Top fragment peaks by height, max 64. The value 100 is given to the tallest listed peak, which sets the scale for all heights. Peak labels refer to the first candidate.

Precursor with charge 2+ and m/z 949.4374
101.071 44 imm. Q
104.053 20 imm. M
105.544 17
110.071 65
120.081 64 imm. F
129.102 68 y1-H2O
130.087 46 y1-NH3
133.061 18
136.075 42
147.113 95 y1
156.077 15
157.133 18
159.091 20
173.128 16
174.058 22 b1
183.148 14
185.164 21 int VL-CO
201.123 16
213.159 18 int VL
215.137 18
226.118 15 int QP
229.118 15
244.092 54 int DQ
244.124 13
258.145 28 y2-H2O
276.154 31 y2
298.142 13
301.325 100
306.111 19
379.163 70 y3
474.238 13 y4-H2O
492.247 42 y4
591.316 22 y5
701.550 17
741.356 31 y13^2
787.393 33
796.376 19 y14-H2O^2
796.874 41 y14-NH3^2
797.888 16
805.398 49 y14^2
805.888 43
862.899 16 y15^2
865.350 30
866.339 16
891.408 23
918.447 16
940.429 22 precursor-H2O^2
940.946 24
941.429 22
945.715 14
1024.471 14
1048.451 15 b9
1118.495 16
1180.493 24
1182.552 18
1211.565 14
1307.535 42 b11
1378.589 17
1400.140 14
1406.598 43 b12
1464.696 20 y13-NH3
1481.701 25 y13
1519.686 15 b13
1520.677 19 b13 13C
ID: [Acetyl]-MDQPSGRSFMQVLCEK
Probability: 0.99
Modifications: acetylation on the N-terminus
Molecular formula: C79H128N22O26S3
Calculated mass: 1896.8532 Da
Intensity explained: 57%
Bonds covered: 9 of 15
Protein match: Tubulin-specific chaperone cofactor E-like protein (Tbcel, Q8C5W3)
Precursor neutral mass: 1896.860 Da
Order not fixed by the main ion series: P4-F9, M10-Q11

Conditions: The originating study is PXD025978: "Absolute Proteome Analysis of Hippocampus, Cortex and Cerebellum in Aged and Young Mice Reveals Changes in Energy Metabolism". This sample is of Mus musculus origin. Digest: trypsin. Instrument: Q Exactive HF, HCD.